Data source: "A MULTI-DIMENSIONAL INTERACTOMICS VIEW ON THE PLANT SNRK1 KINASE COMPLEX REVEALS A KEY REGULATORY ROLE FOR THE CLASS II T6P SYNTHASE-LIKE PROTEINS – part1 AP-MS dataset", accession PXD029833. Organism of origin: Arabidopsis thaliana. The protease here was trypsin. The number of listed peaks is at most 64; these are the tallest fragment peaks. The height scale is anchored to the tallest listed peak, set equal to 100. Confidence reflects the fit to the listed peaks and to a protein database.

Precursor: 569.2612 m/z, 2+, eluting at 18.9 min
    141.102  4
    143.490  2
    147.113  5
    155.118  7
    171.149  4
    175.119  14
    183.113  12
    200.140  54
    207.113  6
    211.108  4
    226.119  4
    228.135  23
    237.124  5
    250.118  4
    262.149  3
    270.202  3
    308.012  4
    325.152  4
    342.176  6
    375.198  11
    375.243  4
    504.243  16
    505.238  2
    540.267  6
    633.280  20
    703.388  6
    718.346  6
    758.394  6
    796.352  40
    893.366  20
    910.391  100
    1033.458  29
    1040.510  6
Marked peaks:
  175.119 y_1+
  375.198 y_3+
  504.243 y_4+
  633.280 y_5+
  796.352 y_6+
  910.391 y_7+
  228.135 b_2+
  342.176 b_3+
  505.238 b_4+
  893.366 y_7-NH3+
  211.108 b_2-NH3+
  325.152 b_3-NH3+
  200.140 a_2+
Proposed sequence: NLNYEEAER
Confidence: 99%
Runners-up: -
Theoretical neutral mass: 1136.5098 Da | Error: -1.7 ppm | Matched intensity: 71% | Protein's organism: Arabidopsis thaliana | Cleavage: one end was not made by the enzyme | Order taken from the database: N1-L2, A7-E8